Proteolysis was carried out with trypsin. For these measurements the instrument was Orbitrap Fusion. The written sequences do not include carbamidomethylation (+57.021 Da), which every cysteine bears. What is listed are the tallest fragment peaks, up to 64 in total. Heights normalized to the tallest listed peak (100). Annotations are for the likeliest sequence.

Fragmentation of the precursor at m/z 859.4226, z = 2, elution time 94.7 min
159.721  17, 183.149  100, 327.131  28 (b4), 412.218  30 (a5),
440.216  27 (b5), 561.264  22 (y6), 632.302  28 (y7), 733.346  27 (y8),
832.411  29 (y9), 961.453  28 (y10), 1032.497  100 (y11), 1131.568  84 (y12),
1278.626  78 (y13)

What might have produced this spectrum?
{"DGGPIFVAEVTAGGNADK": "very strong"}

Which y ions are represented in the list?
y6, y7, y8, y9, y10, y11, y12 and y13.

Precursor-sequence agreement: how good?
The calculated m/z comes out at 859.4232, for an error of -0.7 ppm.

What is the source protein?
PDZ domain-containing protein (CHLRE_05g241655v5, A0A2K3DSJ9), residues 72 to 89.